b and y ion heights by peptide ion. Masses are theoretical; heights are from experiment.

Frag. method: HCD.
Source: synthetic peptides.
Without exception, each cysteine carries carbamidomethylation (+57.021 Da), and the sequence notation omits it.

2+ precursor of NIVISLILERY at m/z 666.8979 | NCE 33
228.134=0.95 [b2]
327.203=0.69 [b3]
338.182=0.11 [y2]
440.287=0.06 [b4]
467.225=0.12 [y3]
527.319=0.04 [b5]
580.309=0.25 [y4]
640.403=0.02 [b6]
693.393=0.33 [y5]
806.477=0.20 [y6]
893.509=0.89 [y7]
1006.593=1.00 [y8]
1105.662=0.97 [y9]

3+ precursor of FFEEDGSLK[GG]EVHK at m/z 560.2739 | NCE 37
147.113=0.47 [y1]
284.172=1.00 [y2]
295.144=0.30 [b2]
377.714=0.05 [y5²⁺]
383.240=0.43 [y3]
424.187=0.04 [b3]
434.256=0.11 [y6²⁺]
477.772=0.15 [y7²⁺]
506.283=0.17 [y8²⁺]
512.283=0.56 [y4]
563.796=0.15 [y9²⁺]
628.318=0.06 [y10²⁺]
692.839=0.07 [y11²⁺]
754.421=0.84 [y5]
867.505=0.38 [y6]
954.537=0.23 [y7]
1011.558=0.35 [y8]
1126.585=0.35 [y9]
1255.628=0.13 [y10]

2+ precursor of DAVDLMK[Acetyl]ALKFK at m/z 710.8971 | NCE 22
147.113=0.34 [y1]
187.071=0.27 [b2]
286.140=0.28 [b3]
294.181=1.00 [y2]
401.167=0.35 [b4]
422.276=0.38 [y3]
510.817=0.18 [y8²⁺]
514.251=0.34 [b5]
535.360=0.17 [y4]
564.310=0.09 [b10²⁺]
568.331=0.63 [y9²⁺]
606.397=0.39 [y5]
617.865=0.77 [y10²⁺]
645.291=0.19 [b6]
653.384=0.61 [y11²⁺]
776.503=0.48 [y6]
815.397=0.17 [b7]
886.434=0.38 [b8]
907.543=0.66 [y7]
999.518=0.68 [b9]
1020.627=0.34 [y8]
1127.613=0.27 [b10]
1135.654=0.75 [y9]
1274.681=0.39 [b11]

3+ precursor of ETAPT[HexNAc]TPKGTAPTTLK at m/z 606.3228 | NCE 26
147.113=0.18 [y1]
231.098=0.30 [b2]
260.197=0.11 [y2]
302.135=0.12 [b3]
361.245=0.03 [y3]
507.303=0.15 [y10²⁺]
557.827=0.18 [y11²⁺]
559.345=0.23 [y5]
630.382=0.04 [y6]
709.891=0.04 [y12²⁺]
758.417=0.98 [y13²⁺]
788.451=0.15 [y8]
793.935=1.00 [y14²⁺]
844.459=0.09 [y15²⁺]
1013.599=0.51 [y10]
1114.647=0.04 [y11]

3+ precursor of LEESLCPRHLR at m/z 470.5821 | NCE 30
175.119=0.07 [y1]
243.134=0.13 [b2]
339.712=0.03 [y5²⁺]
419.727=0.03 [y6²⁺]
425.262=0.02 [y3]
476.269=0.04 [y7²⁺]
519.785=0.30 [y8²⁺]
584.306=1.00 [y9²⁺]
648.828=0.63 [y10²⁺]

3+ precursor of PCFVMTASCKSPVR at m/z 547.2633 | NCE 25
258.091=0.33 [b2]
417.219=0.08 [y7²⁺]
458.272=0.25 [y4]
568.781=0.17 [y10²⁺]
618.315=0.33 [y11²⁺]
691.850=1.00 [y12²⁺]
771.865=0.75 [y13²⁺]
833.430=0.17 [y7]

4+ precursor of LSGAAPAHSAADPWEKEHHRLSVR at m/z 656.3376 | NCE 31
175.119=0.12 [y1]
201.123=0.29 [b2]
258.145=0.06 [b3]
329.182=0.05 [b4]
400.219=0.03 [b5]
452.765=0.09 [y7²⁺]
525.283=0.46 [y12³⁺]
581.334=0.10 [y9²⁺]
587.304=0.02 [y14³⁺]
639.994=0.04 [y16³⁺]
645.855=0.13 [y10²⁺]
685.680=0.33 [y17³⁺]
709.359=0.06 [y18³⁺]
738.895=0.07 [y11²⁺]
741.710=0.59 [y19³⁺]
765.389=0.23 [y20³⁺]
787.421=1.00 [y12²⁺]
789.068=0.04 [y21³⁺]
808.076=0.49 [y22³⁺]
837.086=0.56 [y23³⁺]
844.934=0.04 [y13²⁺]
880.453=0.11 [y14²⁺]
915.972=0.20 [y15²⁺]
959.488=0.37 [y16²⁺]
1028.017=0.10 [y17²⁺]
1049.501=0.08 [b12]
1063.536=0.05 [y18²⁺]
1112.062=0.17 [y19²⁺]
1573.835=0.03 [y12]

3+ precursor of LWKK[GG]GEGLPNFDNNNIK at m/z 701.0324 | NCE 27
147.113=0.06 [y1]
260.197=0.02 [y2]
300.171=0.08 [b2]
374.240=0.02 [y3]
428.737=0.02 [b6²⁺]
432.714=0.01 [y7²⁺]
457.248=0.03 [b7²⁺]
488.283=0.02 [y4]
513.790=0.14 [b8²⁺]
538.262=1.00 [y9²⁺]
562.317=0.03 [b9²⁺]
594.804=0.02 [y10²⁺]
602.326=0.08 [y5]
619.338=0.02 [b10²⁺]
670.404=0.04 [b4]
692.872=0.03 [b11²⁺]
717.353=0.15 [y6]
837.416=0.03 [y14²⁺]
856.468=0.05 [b6]
864.421=0.22 [y7]
901.463=0.13 [y15²⁺]
913.489=0.16 [b7]
921.450=0.02 [b15²⁺]
978.464=0.20 [y8]
994.503=0.04 [y16²⁺]
1026.573=0.44 [b8]
1075.517=0.49 [y9]
1237.669=0.01 [b10]
1245.622=0.01 [y11]

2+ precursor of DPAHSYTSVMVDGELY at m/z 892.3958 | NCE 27
182.081=0.34 [y1]
295.165=0.78 [y2]
430.183=0.09 [b8²⁺]
479.717=0.15 [b9²⁺]
545.237=0.29 [b10²⁺]
594.771=0.30 [b11²⁺]
596.256=0.08 [y5]
652.285=0.19 [b12²⁺]
680.796=0.26 [b13²⁺]
695.325=0.18 [y6]
745.317=0.11 [b14²⁺]
772.326=0.31 [b7]
859.358=0.12 [b8]
958.427=0.66 [b9]
1089.467=1.00 [b10]
1188.535=0.68 [b11]
1303.562=0.15 [b12]
1360.584=0.20 [b13]
1489.626=0.47 [b14]

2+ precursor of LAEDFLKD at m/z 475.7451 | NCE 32
134.045=0.06 [y1]
185.128=0.84 [b2]
262.140=0.97 [y2]
314.171=0.07 [b3]
375.224=0.30 [y3]
429.198=0.07 [b4]
522.292=0.26 [y4]
576.266=0.20 [b5]
637.319=0.29 [y5]
766.362=0.89 [y6]
837.399=1.00 [y7]

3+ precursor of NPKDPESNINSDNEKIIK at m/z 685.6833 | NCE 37
147.113=0.34 [y1]
260.197=0.24 [y2]
276.642=0.04 [b5²⁺]
340.198=0.33 [b3]
341.164=0.11 [b6²⁺]
372.734=0.05 [y6²⁺]
373.281=0.12 [y3]
384.680=0.06 [b7²⁺]
455.225=1.00 [b4]
498.243=0.06 [b9²⁺]
501.376=0.17 [y4]
552.278=0.07 [b5]
630.419=0.07 [y5]
656.294=0.07 [b12²⁺]
681.320=0.59 [b6]
744.461=0.16 [y6]
768.352=0.40 [b7]
859.488=0.10 [y7]
882.395=0.87 [b8]
898.427=0.05 [b16²⁺]
946.520=0.27 [y8]
995.479=0.13 [b9]
1060.563=0.38 [y9]

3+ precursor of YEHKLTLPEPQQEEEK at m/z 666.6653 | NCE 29
147.113=0.06 [y1]
276.155=0.06 [y2]
293.113=0.05 [b2]
386.703=0.01 [b6²⁺]
405.198=0.03 [y3]
430.172=0.09 [b3]
443.245=0.12 [b7²⁺]
444.209=0.65 [y7²⁺]
491.771=0.05 [b8²⁺]
534.241=0.04 [y4]
556.293=0.15 [b9²⁺]
557.257=0.24 [y9²⁺]
558.267=0.11 [b4]
604.819=0.01 [b10²⁺]
613.799=0.02 [y10²⁺]
662.299=0.11 [y5]
671.351=0.08 [b5]
772.399=0.10 [b6]
784.912=0.01 [y13²⁺]
790.358=0.07 [y6]
853.441=0.06 [y14²⁺]
885.483=0.26 [b7]
887.411=1.00 [y7]
917.963=0.01 [y15²⁺]
1016.453=0.07 [y8]
1111.578=0.10 [b9]
1113.506=0.25 [y9]

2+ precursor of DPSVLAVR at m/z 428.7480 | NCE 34
175.119=0.26 [y1]
213.087=0.19 [b2]
229.658=0.02 [y4²⁺]
274.187=0.09 [y2]
300.119=0.19 [b3]
345.224=0.38 [y3]
371.235=0.13 [y7²⁺]
399.187=0.01 [b4]
458.309=1.00 [y4]
557.377=0.43 [y5]
644.409=0.88 [y6]
741.462=0.03 [y7]

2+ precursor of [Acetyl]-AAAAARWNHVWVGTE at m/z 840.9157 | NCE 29
148.060=0.07 [y1]
185.092=0.09 [b2]
249.108=0.06 [y2]
256.129=0.10 [b3]
306.130=0.07 [y3]
327.166=0.07 [b4]
398.203=0.02 [b5]
405.198=0.09 [y4]
496.246=1.00 [b9²⁺]
545.781=0.92 [b10²⁺]
554.305=0.07 [b6]
591.277=0.23 [y5]
638.820=0.58 [b11²⁺]
688.355=0.62 [b12²⁺]
690.346=0.02 [y6]
716.865=0.15 [b13²⁺]
740.384=0.05 [b7]
767.389=0.08 [b14²⁺]
827.405=0.04 [y7]
854.427=0.29 [b8]
991.486=0.27 [b9]
1090.554=0.50 [b10]
1276.633=0.08 [b11]